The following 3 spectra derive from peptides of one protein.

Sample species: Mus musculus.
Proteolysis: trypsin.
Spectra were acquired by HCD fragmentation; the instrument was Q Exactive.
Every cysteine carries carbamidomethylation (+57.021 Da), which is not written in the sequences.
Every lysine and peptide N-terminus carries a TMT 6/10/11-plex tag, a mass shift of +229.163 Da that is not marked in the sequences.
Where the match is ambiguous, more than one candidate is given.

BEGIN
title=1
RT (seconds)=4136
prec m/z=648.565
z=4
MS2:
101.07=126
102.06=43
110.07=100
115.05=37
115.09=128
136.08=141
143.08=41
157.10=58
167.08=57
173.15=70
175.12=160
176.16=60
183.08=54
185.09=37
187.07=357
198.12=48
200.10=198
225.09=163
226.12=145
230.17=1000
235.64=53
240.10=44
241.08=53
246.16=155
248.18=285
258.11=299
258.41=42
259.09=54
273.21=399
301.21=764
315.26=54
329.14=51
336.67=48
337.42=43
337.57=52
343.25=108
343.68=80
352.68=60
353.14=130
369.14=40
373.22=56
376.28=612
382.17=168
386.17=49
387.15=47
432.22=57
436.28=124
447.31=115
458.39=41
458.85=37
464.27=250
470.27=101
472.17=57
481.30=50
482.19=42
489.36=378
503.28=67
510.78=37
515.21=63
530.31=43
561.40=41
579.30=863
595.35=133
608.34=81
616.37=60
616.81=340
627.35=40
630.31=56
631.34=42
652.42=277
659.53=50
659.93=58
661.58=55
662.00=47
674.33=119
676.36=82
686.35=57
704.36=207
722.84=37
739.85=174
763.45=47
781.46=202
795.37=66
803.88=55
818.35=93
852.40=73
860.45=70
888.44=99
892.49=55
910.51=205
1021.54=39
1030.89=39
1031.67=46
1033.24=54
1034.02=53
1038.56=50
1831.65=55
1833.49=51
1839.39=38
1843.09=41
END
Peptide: LCNSPSPQMN(deam)GKPCEGEAR
Estimated confidence: 0.99
Explained peaks: y1 +R = 175.12; y2 +A = 246.16; y4 +GE = 432.22; y7 +PCE = 818.35; y9++ +GK = 616.81; y10++ +N(deam) = 674.33; y11++ +M = 739.85; y12++ +Q = 803.88; y13++ +P = 852.40; b1 +L = 343.25; b2 +C = 503.28; b4 +NS = 704.36; b6 +PS = 888.44; y8-H2O++ = 579.30; y12-NH3++ = 795.37; b4-H2O = 686.35; a1 = 315.26; a4 = 676.36; a6 = 860.45; int(GEA-H2O) = 240.10; int(GEA) = 258.11; int(NSPS) = 386.17; int(EGEA) = 387.15; int(N(deam)GK) = 530.31; immonium Q = 101.07; immonium E = 102.06; intact tag = 230.17

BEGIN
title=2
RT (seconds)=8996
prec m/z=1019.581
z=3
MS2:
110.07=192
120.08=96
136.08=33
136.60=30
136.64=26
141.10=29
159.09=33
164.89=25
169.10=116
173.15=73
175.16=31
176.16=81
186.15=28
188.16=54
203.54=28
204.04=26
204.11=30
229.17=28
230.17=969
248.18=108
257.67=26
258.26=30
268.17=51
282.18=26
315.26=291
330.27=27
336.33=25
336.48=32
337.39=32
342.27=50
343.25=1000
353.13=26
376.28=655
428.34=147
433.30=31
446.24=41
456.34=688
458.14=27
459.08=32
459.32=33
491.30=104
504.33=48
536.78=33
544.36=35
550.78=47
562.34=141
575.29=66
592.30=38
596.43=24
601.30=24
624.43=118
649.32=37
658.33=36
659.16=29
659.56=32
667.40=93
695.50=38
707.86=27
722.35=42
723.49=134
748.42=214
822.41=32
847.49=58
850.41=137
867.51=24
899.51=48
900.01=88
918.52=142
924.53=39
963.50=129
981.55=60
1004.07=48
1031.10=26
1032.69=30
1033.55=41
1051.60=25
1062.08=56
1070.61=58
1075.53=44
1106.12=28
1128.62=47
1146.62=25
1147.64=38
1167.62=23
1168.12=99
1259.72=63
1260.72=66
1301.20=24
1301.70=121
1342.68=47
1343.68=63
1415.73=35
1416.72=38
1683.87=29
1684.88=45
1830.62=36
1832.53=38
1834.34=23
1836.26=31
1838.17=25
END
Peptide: LIPAVPDDKFQDLLDAVWADK
Estimated confidence: 0.99
Explained peaks: y1 +K = 376.28; y2 +D = 491.30; y3 +A = 562.34; y4 +W = 748.42; y5 +V = 847.49; y6 +A = 918.52; y7 +D = 1033.55; y8 +L = 1146.62; y9 +L = 1259.72; y13++ = 1004.07; y16++ +PDD = 1167.62; y19++ +PAV = 1301.20; b1 +L = 343.25; b2 +I = 456.34; b4 +PA = 624.43; b5 +V = 723.49; b12++ = 899.51; y8-H2O = 1128.62; a1 = 315.26; a2 = 428.34; a4 = 596.43; a5 = 695.50; int(PA-CO) = 141.10; int(PA) = 169.10; int(PAV) = 268.17; int(IPA) = 282.18; immonium F = 120.08; immonium W = 159.09; intact tag = 230.17; b12++ isotope = 900.01; y9 isotope = 1260.72

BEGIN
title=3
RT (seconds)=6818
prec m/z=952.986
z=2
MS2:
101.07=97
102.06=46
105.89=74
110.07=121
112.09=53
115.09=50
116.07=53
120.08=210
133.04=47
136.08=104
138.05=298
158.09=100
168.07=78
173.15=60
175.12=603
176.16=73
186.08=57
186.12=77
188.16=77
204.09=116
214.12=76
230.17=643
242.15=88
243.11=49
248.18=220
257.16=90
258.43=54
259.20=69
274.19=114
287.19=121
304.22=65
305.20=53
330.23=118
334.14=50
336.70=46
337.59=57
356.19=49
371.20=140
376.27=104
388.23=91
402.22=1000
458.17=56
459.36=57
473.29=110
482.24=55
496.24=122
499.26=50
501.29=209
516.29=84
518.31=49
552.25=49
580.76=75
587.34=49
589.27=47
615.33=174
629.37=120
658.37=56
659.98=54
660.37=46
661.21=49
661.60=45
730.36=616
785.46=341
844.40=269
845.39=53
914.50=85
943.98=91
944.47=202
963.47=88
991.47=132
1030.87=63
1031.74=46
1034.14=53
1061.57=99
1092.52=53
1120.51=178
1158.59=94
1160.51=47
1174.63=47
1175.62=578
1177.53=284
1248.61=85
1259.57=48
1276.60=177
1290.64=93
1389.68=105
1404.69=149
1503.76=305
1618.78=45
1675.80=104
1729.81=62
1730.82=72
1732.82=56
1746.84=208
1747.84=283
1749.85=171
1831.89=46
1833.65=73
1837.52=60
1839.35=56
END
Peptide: GDVNDNFQ(deam)GVLQNVR
Estimated confidence: 0.99
Explained peaks: y1 +R = 175.12; y2 +V = 274.19; y3 +N = 388.23; y4 +Q = 516.29; y5 +L = 629.37; y7 +GV = 785.46; y8 +Q(deam) = 914.50; y9 +F = 1061.57; y10 +N = 1175.62; y11 +D = 1290.64; y12 +N = 1404.69; y13 +V = 1503.76; y14 +D = 1618.78; b1 +G = 287.19; b2 +D = 402.22; b3 +V = 501.29; b4 +N = 615.33; b5 +D = 730.36; b6 +N = 844.40; b7 +F = 991.47; b8 +Q(deam) = 1120.51; b9 +G = 1177.53; b10 +V = 1276.60; b11 +L = 1389.68; y1-NH3 = 158.09; y2-NH3 = 257.16; y3-NH3 = 371.20; y4-NH3 = 499.26; y10-NH3 = 1158.59; b9-NH3 = 1160.51; b10-NH3 = 1259.57; a1 = 259.20; a3 = 473.29; a4 = 587.34; a7 = 963.47; a8 = 1092.52; a10 = 1248.61; precursor-H2O++ = 943.98; precursor-NH3++ = 944.47; int(VN-CO) = 186.12; int(VN) = 214.12; int(LQ) = 242.15; int(QN) = 243.11; int(FQ(deam)G) = 334.14; int(LQN) = 356.19; immonium Q = 101.07; immonium R-NH3 = 112.09; immonium F = 120.08; intact tag = 230.17

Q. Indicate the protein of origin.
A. Thrombospondin-1 (Thbs1, P35441).

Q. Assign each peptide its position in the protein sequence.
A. LIPAVPDDKFQDLLDAVWADK (66-86), GDVNDNFQGVLQNVR (202-216), LCNSPSPQMNGKPCEGEAR (461-479).

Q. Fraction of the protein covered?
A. That is 55 of 1170 residues, so 5%.